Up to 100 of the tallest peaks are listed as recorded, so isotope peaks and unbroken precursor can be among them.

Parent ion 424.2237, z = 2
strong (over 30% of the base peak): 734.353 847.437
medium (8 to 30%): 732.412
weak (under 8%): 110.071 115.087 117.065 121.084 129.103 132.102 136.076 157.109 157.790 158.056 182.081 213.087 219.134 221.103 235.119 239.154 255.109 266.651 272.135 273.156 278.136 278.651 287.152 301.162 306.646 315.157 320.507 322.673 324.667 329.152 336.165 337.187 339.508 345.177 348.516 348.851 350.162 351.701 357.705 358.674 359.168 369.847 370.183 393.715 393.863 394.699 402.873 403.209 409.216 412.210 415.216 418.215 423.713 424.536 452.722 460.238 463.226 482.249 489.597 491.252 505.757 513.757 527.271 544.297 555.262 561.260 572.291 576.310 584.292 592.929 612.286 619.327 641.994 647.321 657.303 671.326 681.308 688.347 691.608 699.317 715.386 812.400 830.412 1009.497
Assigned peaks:
m/z 132.102: y1
m/z 219.134: y2
m/z 576.310: y6
m/z 732.412: y7
m/z 272.135: b2
m/z 329.152: b3
m/z 572.291: b5
m/z 315.157: b6++
m/z 358.674: b7++
m/z 715.386: y7-NH3
m/z 357.705: y7-H2O++
m/z 255.109: b2-NH3
m/z 555.262: b5-NH3
m/z 278.136: b5-NH3++
m/z 612.286: b6-NH3
m/z 306.646: b6-NH3++
m/z 699.317: b7-NH3
m/z 350.162: b7-NH3++
m/z 301.162: a3
m/z 544.297: a5
m/z 415.216: precursor-H2O++
m/z 847.437: precursor
Leading candidate: DRGSRGSL
Est. probability: 0.95
PTMs: none; Elemental formula: C32H58N14O13; Precursor mass error: +2.4 ppm; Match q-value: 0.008

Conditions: This one is from Homo sapiens. Recorded for this sample: material: primary tumor tissue (colon); clinical group: colorectal adenocarcinoma; extract: HLA class I peptides (W6/32 immunoprecipitation). Was there a digestion step? No, the peptides were measured without protease treatment. The mass spectrometer used for acquisition was Orbitrap Ascend.